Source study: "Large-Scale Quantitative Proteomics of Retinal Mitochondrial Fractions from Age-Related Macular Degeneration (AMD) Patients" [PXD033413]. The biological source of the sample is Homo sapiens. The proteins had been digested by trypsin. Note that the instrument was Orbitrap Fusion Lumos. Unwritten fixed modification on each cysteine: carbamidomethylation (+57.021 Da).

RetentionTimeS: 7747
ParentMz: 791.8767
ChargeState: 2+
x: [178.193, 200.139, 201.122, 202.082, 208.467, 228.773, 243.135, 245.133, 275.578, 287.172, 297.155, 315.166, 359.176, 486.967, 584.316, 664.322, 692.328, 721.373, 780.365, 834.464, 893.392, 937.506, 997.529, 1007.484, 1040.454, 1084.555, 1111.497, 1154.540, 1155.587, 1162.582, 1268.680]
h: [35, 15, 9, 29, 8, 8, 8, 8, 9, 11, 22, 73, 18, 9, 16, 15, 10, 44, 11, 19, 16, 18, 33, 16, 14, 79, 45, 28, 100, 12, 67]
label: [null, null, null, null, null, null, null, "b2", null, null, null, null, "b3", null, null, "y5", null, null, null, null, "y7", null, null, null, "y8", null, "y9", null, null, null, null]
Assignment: LMNIAFNDMNPFR (high)
Molecular formula: C70H107N19O19S2; Monoisotopic mass: 1581.7432 Da; Matched intensity: 14%; Source protein: TBC1 domain family member 2A (TBC1D2, Q9BYX2); Location: 862-874; Organism: Homo sapiens; Measured neutral mass: 1581.739 Da; Stretches of unproven order: L1-M2, N7-D8, M9-R13